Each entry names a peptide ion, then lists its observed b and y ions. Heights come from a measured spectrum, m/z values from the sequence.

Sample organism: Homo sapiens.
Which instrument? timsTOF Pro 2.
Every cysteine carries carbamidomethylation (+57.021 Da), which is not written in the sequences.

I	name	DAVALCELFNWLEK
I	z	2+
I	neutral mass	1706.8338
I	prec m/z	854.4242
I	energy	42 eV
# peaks
[286.140,100%] [b3]
[357.177,94%] [b4]
[470.261,81%] [b5]
[575.319,51%] [y4]
[630.292,33%] [b6]
[689.362,74%] [y5]
[759.334,58%] [b7]
[836.430,55%] [y6]
[872.418,29%] [b8]
[949.514,44%] [y7]
[1019.487,89%] [b9]
[1078.557,39%] [y8]
[1238.587,55%] [y9]
[1351.672,62%] [y10]
[1422.709,35%] [y11]
END

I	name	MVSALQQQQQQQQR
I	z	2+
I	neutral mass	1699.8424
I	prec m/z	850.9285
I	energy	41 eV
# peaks
[303.178,51%] [y2]
[318.148,43%] [b3]
[389.185,35%] [b4]
[431.236,56%] [y3]
[502.269,43%] [b5]
[559.295,100%] [y4]
[630.328,39%] [b6]
[687.353,50%] [y5]
[758.387,21%] [b7]
[815.412,29%] [y6]
[886.445,59%] [b8]
[943.470,51%] [y7]
[1071.529,29%] [y8]
[1142.562,19%] [b10]
[1199.588,34%] [y9]
[1270.621,15%] [b11]
[1312.672,48%] [y10]
[1398.679,33%] [b12]
[1470.741,23%] [y12]
END

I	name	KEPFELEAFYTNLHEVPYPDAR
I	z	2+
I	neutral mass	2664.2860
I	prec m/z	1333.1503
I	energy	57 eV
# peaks
[246.156,51%] [y2]
[631.309,49%] [b5]
[718.352,95%] [y6]
[817.420,39%] [y7]
[944.472,91%] [b8]
[1083.522,64%] [y9]
[1091.541,31%] [b9]
[1411.696,100%] [y12]
END

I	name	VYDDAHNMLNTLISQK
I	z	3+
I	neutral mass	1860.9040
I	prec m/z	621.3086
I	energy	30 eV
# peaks
[362.203,16%] [y3]
[408.170,34%] [b7 2+]
[475.287,23%] [y4]
[587.253,56%] [b10 2+]
[588.372,32%] [y5]
[649.848,38%] [y11 2+]
[685.366,20%] [y12 2+]
[689.419,29%] [y6]
[701.289,23%] [b6]
[742.880,34%] [y13 2+]
[800.393,63%] [y14 2+]
[803.462,23%] [y7]
[815.332,25%] [b7]
[881.925,100%] [y15 2+]
[916.546,13%] [y8]
[946.372,22%] [b8]
[1047.587,3%] [y9]
[1059.456,41%] [b9]
[1161.630,10%] [y10]
END

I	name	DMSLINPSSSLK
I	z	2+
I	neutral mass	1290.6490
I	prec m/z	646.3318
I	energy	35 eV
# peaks
[260.197,92%] [y2]
[334.107,57%] [b3]
[447.191,64%] [b4]
[618.346,100%] [y6]
[732.389,52%] [y7]
[845.473,64%] [y8]
[958.557,53%] [y9]
[1176.629,69%] [y11]
END

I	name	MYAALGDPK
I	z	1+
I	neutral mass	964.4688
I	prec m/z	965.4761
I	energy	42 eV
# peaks
[295.111,90%] [b2]
[366.148,55%] [b3]
[416.214,92%] [y4]
[437.185,43%] [b4]
[550.269,100%] [b5]
[607.291,89%] [b6]
[722.318,76%] [b7]
END

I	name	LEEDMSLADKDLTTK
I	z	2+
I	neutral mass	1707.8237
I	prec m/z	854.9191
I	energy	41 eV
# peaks
[462.292,44%] [y4]
[487.203,37%] [b4]
[705.276,27%] [b6]
[705.414,100%] [y6]
[820.441,92%] [y7]
[891.478,43%] [y8]
[1004.562,29%] [y9]
[1091.594,33%] [y10]
[1222.635,61%] [y11]
END